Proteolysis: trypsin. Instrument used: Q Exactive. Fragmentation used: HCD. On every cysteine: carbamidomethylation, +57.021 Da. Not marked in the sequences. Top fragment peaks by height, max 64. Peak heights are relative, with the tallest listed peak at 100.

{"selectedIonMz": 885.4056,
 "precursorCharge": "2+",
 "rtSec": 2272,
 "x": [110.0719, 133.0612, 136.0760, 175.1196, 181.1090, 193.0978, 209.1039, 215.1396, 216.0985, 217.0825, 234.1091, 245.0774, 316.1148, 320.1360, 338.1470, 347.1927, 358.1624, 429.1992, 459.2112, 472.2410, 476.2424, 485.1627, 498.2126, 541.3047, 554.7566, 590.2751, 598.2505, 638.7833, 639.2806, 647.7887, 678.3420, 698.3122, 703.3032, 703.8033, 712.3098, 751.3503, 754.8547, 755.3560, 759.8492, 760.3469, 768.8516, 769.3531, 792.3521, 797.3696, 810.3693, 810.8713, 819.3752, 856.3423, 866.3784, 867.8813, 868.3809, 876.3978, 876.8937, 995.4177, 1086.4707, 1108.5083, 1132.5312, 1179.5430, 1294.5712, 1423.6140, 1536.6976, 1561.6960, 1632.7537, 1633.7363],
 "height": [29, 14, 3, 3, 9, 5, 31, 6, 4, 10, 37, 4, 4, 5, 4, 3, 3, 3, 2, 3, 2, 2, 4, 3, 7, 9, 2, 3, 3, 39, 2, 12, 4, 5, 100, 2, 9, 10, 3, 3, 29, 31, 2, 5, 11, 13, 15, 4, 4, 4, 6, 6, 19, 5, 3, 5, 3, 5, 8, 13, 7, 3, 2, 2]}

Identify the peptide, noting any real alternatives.
HAEQERDELADEITN (99%)

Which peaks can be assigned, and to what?
712.3098 b12++, 647.7887 b11++, 234.1091 y2, 209.1039 b2, 769.3531 b13++ 13C, 110.0719 imm H, 768.8516 b13++, 876.8937 prec-NH3++, 819.3752 b14++, 133.0612 y1, 1423.6140 b12, 810.8713 b14-H2O++ 13C, 810.3693 b14-H2O++, 217.0825 y2-NH3, 590.2751 b10++, 181.1090 a2, 1294.5712 b11, 1536.6976 b13, 554.7566 b9++, 215.1396 internal IT, 876.3978 prec-H2O++, 1179.5430 b10, 703.8033 b12-NH3++, 320.1360 b3-H2O, 1108.5083 b9, 995.4177 b8, 866.3784 b7, 703.3032 b12-H2O++, 338.1470 b3, 498.2126 b8++, 316.1148 internal ADE, 245.0774 internal DE, 216.0985 y2-H2O, 760.3469 b13-H2O++ 13C, 347.1927 y3, 1561.6960 y13, 639.2806 b11-NH3++, 759.8492 b13-H2O++, 429.1992 internal DELA, 638.7833 b11-H2O++, 358.1624 internal DEL, 751.3503 b6, 459.2112 y4-NH3, 1632.7537 y14

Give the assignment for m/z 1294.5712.
Assignment for m/z 1294.5712: b11, i.e. the first 11 residues (HAEQERDELAD), charge 1+.

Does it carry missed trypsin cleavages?
1, C-terminal to R6.

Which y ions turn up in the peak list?
y1, y2, y3, y13 and y14.

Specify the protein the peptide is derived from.
Myosin-10 (MYH10, P35580), residues 1705 to 1719.